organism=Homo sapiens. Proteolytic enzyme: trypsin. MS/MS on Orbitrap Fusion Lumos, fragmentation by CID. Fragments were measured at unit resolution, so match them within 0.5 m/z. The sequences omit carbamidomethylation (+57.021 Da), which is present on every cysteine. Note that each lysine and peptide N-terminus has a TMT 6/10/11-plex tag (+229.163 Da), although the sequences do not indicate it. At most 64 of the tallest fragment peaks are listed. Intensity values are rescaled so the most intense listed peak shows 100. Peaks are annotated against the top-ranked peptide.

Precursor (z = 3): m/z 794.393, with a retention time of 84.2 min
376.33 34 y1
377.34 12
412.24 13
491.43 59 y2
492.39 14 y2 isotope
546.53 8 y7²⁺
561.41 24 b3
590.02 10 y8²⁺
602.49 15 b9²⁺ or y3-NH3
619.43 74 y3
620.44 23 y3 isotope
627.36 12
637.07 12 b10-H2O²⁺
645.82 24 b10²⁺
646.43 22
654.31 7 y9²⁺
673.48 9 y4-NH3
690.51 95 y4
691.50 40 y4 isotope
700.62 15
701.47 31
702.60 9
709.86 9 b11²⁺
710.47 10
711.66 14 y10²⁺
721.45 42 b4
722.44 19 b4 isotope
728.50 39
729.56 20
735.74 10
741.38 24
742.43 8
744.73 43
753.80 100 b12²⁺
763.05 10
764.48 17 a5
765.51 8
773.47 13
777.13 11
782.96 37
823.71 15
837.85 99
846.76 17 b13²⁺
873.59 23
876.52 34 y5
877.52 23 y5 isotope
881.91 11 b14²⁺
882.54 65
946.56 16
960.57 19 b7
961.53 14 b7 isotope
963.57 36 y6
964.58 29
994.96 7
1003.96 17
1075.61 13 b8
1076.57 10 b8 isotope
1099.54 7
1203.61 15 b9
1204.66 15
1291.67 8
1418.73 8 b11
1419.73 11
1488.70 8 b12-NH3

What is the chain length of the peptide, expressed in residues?
17 amino acid residues.

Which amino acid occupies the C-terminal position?
Lysine, i.e. K.

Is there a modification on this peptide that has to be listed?
Yes, this peptide carries oxidation on M1.

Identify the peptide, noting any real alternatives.
M[Oxidation]ALCAPADQSQSWAQDK 99%

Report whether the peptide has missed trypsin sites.
Zero missed sites.

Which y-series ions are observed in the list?
y1, y2, y3, y4, y5, y6, y7, y8, y9 and y10.